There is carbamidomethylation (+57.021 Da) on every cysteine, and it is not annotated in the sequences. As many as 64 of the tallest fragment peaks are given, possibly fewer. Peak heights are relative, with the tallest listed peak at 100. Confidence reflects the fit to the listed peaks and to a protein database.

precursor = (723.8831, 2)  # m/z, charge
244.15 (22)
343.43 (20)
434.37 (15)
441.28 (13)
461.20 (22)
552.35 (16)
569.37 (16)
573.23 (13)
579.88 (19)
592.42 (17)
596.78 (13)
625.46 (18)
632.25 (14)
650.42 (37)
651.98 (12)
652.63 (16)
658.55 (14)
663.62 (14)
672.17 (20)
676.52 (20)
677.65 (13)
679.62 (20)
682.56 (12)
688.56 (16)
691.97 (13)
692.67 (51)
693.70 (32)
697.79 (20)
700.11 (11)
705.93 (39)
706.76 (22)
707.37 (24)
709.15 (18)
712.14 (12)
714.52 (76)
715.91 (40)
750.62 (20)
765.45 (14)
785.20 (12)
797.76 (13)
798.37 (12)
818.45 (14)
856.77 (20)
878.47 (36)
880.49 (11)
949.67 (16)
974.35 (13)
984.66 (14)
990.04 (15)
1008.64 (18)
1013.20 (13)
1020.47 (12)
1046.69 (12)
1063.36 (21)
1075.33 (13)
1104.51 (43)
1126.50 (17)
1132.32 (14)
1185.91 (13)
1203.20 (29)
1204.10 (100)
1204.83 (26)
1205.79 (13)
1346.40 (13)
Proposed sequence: AALQNALDSGYVPK
Confidence in the match: 99%
Runners-up: none
Bonds covered: 8 of 13; Protein: Sphingolipid long chain base-responsive protein LSP1 (M408DRAFT_325395, A0A0C3BNX1); Location: 283-296; Taxon: Serendipita vermifera; Precursor neutral mass: 1445.752 Da; Order not fixed by the main ion series: A2-Q4, S9-Y11, P13-K14
Interpreted peaks:
| m/z | ion |
|---|---|
| 714.52 | precursor-H2O++ |
| 1104.51 | b11+ |
| 650.42 | y6+ |
| 878.47 | y8+ |
| 244.15 | y2+ |
| 1063.36 | y10+ |
| 343.43 | y3+ |
| 552.35 | b6-NH3+ |
| 688.56 | y13++ |
| 949.67 | y9+ |
| 569.37 | b6+ |
| 632.25 | y6-H2O+ |
| 765.45 | y7+ |
| 682.56 | b7+ |

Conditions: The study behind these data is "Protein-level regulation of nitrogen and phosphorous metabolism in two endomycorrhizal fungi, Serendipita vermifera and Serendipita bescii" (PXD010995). The sample under study is from Serendipita vermifera MAFF 305830. Conditions of this sample: method: 2D LC-MS/MS, LTQ Orbitrap. Digestion: trypsin. Fragment tolerance: 0.5 m/z.